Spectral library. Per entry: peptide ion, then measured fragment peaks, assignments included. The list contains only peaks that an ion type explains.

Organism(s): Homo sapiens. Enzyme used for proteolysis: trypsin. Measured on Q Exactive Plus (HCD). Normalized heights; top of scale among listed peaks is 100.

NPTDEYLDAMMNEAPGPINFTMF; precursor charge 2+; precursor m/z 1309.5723
- m/z 1150.4717 (I 14) "b(10)"
- m/z 1094.5374 (I 13) "y(10)"
- m/z 1023.4990 (I 100) "y(9)"
- m/z 1019.4311 (I 27) "b(9)"
- m/z 1006.4774 (I 14) "y(9)-NH3"
- m/z 1002.4106 (I 11) "b(9)-NH3"
- m/z 948.3936 (I 19) "b(8)"
- m/z 833.3669 (I 14) "b(7)"
- m/z 816.3421 (I 16) "b(7)-NH3"
- m/z 720.2819 (I 27) "b(6)"
- m/z 719.3253 (I 20) "internal PTDEYL"
- m/z 703.2589 (I 18) "b(6)-NH3"
- m/z 626.3311 (I 61) "internal PGPINF"
- m/z 606.2415 (I 25) "internal PTDEY"
- m/z 557.2201 (I 28) "b(5)"
- m/z 540.1946 (I 19) "b(5)-NH3"
- m/z 479.2620 (I 42) "internal PGPIN"
- m/z 472.2580 (I 11) "internal PINF"
- m/z 443.1782 (I 32) "internal PTDE"
- m/z 428.1779 (I 17) "b(4)"
- m/z 365.2188 (I 57) "internal PGPI"
- m/z 363.1667 (I 16) "internal NFT"
- m/z 345.1560 (I 32) "internal NFT-H2O"
- m/z 325.1873 (I 28) "internal PIN"
- m/z 314.1344 (I 22) "internal PTD"
- m/z 297.1270 (I 18) "y(2)"
- m/z 296.1238 (I 10) "b(3)-NH3"
- m/z 252.1345 (I 14) "internal PGP"
- m/z 212.1033 (I 21) "b(2)"
- m/z 136.0759 (I 13) "imm. Y"
- m/z 120.0812 (I 15) "imm. F"
Confidence in the match: firm, 99%

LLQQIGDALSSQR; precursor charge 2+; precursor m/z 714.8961
- m/z 1202.6228 (I 12) "y(11)"
- m/z 1185.5940 (I 14) "y(11)-NH3"
- m/z 1074.5538 (I 21) "y(10)"
- m/z 1057.5372 (I 16) "y(10)-NH3"
- m/z 946.4966 (I 49) "y(9)"
- m/z 833.4109 (I 100) "y(8)"
- m/z 776.3918 (I 11) "y(7)"
- m/z 661.3657 (I 68) "y(6)"
- m/z 592.8046 (I 13) "y(11)-H2O(2+)"
- m/z 590.3268 (I 18) "y(5)"
- m/z 477.2419 (I 15) "y(4)"
- m/z 390.2061 (I 7) "y(3)"
- m/z 355.2338 (I 10) "b(3)"
- m/z 257.1238 (I 13) "internal QQ"
- m/z 244.0929 (I 13) "internal GDA"
- m/z 242.1502 (I 16) "internal LQ"
- m/z 227.1752 (I 21) "b(2)"
- m/z 201.1246 (I 10) "internal LS"
- m/z 199.1806 (I 47) "a(2)"
- m/z 175.1190 (I 53) "y(1)"
Confidence in the match: firm, 99%